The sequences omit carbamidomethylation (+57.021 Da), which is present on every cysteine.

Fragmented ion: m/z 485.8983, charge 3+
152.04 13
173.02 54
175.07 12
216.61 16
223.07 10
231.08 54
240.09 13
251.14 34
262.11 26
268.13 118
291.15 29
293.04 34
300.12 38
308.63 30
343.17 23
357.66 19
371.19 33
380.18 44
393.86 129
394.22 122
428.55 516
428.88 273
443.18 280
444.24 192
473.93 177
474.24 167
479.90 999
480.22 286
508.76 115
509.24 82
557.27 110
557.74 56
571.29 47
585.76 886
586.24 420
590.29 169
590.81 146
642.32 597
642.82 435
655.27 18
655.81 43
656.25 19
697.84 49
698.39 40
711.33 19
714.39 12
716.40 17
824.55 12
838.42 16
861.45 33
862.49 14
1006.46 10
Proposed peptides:
1. ATIGEVGNDEHASR | 99%
Molecular formula: C58H94N20O24 | Matched intensity: 52% | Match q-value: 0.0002 | Organism: Acidithiobacillus caldus | Observed mass: 1454.673 Da | Stretches of unproven order: A1-T2, E5-V6, G7-D9, E10-A12, S13-R14
What each peak is: b2 = 173.02, y2 = 262.11, b3-H2O = 268.13, y5²⁺ = 300.12, b4 = 343.17, y12³⁺ = 428.55, y8²⁺ = 443.18, prec-H2O³⁺ = 479.90, y10²⁺ = 557.27, b6 = 571.29, y11²⁺ = 585.76, y12²⁺ = 642.32

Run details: organism=Acidithiobacillus caldus. Conditions of this sample: material: planktonic cells. Protease used: trypsin. Measurements were performed with LTQ Orbitrap Elite as the instrument. Low-resolution MS/MS; allow 0.5 m/z on fragment masses.